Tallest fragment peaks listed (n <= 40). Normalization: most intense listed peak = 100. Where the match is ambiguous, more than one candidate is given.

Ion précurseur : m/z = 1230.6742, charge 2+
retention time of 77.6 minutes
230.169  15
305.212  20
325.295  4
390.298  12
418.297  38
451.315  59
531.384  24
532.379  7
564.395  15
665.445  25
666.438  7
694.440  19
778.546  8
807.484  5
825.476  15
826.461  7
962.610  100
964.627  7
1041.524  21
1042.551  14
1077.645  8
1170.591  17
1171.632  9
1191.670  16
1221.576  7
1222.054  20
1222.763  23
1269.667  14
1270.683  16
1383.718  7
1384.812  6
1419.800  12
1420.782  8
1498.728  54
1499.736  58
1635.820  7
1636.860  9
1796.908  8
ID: [TMTpro]-ILYMTDEVNDPSLTIK[TMTpro]
Confidence: high, 99%
Mods: a TMTpro tag on the N-terminus and a TMTpro tag on K16 | Theoretical neutral mass: 2459.3479 Da | Error: -5.7 ppm | Share of listed intensity explained: 74% | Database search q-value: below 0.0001 | Protein match: Cytochrome c oxidase subunit 2 (MT-CO2, P00403) | Neutral mass: 2459.334 Da | Residues whose order the peaks leave open: T5-D6, P11-S12
Ions assigned: 305.212 -> intact tag, 390.298 -> a1, 418.297 -> b1, 451.315 -> y1, 531.384 -> b2, 564.395 -> y2, 665.445 -> y3, 666.438 -> a3, 694.440 -> b3, 778.546 -> y4, 807.484 -> b4-H2O, 825.476 -> b4, 962.610 -> y6, 1077.645 -> y7, 1170.591 -> b7, 1191.670 -> y8, 1269.667 -> b8, 1383.718 -> b9, 1419.800 -> y10, 1498.728 -> b10, 1499.736 -> b10 M+1

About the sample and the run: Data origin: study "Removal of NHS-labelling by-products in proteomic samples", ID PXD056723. Organisms in this study: Homo sapiens and Bos taurus. Experimental condition: strain: Expi293; material: cell line tryptic peptides; treatment: Tris quench. Digestion enzyme: trypsin. Spectra from Orbitrap Ascend, fragmentation method HCD.